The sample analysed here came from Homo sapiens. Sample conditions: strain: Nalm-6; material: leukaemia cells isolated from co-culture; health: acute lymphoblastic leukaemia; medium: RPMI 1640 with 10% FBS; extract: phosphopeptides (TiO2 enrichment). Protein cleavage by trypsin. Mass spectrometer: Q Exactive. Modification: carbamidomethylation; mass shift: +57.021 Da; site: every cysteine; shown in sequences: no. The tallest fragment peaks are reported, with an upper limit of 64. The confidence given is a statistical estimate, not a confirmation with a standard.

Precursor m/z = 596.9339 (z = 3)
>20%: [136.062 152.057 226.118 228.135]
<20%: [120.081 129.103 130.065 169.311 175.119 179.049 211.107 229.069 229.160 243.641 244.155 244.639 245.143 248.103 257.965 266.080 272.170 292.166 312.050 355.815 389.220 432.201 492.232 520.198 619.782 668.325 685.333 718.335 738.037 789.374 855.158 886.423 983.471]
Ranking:
  VQPQWS[Phospho]PPAGTQPCR [99%]
Mods: phosphorylation on S6 | Molecular formula: C74H114N23O25PS | Mass error: -0.9 ppm | Explained intensity: 33% | Bonds covered: 7 of 14 | Taxon: Homo sapiens | Measured neutral mass: 1787.780 Da
Assignments: 175.12 y1, 211.11 b2-NH3, 226.12 int(PAG), 228.14 b2, 432.20 y3, 492.23 y9 2+, 619.78 y11-H3PO4 2+, 718.34 y6, 789.37 y7, 886.42 y8, 983.47 y9